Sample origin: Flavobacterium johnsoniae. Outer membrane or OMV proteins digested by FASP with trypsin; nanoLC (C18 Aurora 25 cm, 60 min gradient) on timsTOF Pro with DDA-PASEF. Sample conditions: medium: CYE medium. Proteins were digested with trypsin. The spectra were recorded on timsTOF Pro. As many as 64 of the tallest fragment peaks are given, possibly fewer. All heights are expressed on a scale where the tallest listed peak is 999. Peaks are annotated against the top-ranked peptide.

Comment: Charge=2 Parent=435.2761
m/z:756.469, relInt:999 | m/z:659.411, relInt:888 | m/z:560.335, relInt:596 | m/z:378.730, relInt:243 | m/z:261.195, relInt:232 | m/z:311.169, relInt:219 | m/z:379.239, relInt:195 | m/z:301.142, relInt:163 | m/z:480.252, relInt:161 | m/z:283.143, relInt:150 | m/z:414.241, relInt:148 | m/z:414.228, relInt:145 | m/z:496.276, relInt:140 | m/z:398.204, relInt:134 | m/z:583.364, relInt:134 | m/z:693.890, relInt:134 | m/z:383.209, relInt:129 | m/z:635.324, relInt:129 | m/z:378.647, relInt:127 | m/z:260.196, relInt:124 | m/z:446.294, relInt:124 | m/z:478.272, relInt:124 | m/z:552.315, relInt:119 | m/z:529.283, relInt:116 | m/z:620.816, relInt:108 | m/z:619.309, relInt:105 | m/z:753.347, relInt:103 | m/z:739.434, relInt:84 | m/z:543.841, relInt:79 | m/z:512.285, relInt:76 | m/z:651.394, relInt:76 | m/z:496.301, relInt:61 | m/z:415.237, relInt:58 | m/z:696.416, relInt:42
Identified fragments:
756.469	y7
659.411	y6
560.335	y5
378.730	y7++
311.169	internal PVN
260.196	y2
446.294	y4
739.434	y7-NH3
Candidate: LPVNSVLK - 99%
PTMs: none
Calculated monoisotopic mass: 868.5382 Da
Precursor error: -0.6 ppm
Intensity explained: 51%
Order not fixed by the main ion series: S5-V6, L7-K8